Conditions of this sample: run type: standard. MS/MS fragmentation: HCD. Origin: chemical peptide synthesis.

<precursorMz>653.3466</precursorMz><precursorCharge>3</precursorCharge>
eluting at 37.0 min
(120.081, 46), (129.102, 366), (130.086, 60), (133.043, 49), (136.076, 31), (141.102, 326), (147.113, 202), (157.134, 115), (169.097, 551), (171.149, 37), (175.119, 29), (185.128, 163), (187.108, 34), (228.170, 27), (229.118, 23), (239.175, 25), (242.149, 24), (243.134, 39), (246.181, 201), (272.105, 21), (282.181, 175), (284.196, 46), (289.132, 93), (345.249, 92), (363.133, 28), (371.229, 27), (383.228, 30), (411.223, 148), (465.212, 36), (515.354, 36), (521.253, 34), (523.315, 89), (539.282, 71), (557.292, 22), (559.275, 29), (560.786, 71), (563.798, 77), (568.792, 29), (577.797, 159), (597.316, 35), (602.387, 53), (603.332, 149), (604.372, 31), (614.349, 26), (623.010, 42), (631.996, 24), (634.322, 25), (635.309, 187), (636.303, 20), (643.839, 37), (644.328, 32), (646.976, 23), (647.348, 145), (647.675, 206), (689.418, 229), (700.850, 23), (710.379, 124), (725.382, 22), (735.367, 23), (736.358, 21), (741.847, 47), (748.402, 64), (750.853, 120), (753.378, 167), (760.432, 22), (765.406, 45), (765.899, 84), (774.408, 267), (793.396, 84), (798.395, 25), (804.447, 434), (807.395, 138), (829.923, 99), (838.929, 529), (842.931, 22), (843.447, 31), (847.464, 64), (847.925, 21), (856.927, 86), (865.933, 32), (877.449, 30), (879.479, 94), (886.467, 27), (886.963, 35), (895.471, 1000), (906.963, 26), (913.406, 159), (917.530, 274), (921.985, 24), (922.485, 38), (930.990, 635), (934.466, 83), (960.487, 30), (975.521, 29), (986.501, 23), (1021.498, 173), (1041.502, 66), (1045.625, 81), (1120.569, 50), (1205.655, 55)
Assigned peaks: y16++ at 895.471, y17++ at 930.990, b2 at 169.097, y15++ at 838.929, y8 at 804.447, y1-H2O at 129.102, a2 at 141.102, y9 at 917.530, y14++ at 774.408, y7 at 689.418, p-NH3+++ at 647.675, y1 at 147.113, y2 at 246.181, b11++ at 635.309, b3 at 282.181, b7 at 753.378, internal AL at 185.128, b10++ at 577.797, b8 at 913.406, y11++ at 603.332, b4 at 411.223, p-H2O+++ at 647.348, b15++ at 807.395, y13++ at 710.379, b14++ at 750.853, internal AL-CO at 157.134, y15-H2O++ at 829.923, internal C(cam)K at 289.132, y3 at 345.249, y10++ at 523.315, b16++ at 856.927, y14-NH3++ at 765.899, y10 at 1045.625, b5 at 539.282, b9 at 1041.502, y1-NH3 at 130.086, y11 at 1205.655, y6 at 602.387, Imm-C(cam) at 133.043, b14-H2O++ at 741.847, y14-H2O++ at 765.406, internal LE at 243.134, y17-NH3++ at 922.485, y5 at 515.354, y16+++ at 597.316, y16-NH3++ at 886.963, b9++ at 521.253, a4 at 383.228, b10-H2O++ at 568.792, y16-H2O++ at 886.467, y2-H2O at 228.170, b15-H2O++ at 798.395, y17-H2O++ at 921.985, internal ID at 229.118, b7-H2O at 735.367, a7 at 725.382, b16-H2O++ at 847.925, b6-H2O at 636.303
Peptide call: PALEQDVC(cam)KIDSSGIVVK - high
PTMs: carbamidomethylation on C8 | Chemical formula: C84H144N22O29S | Monoisotopic mass: 1957.0190 Da | Precursor error: -0.5 ppm | Explained intensity: 84% | Observed mass: 1957.018 Da | Order taken from the database: D6-V7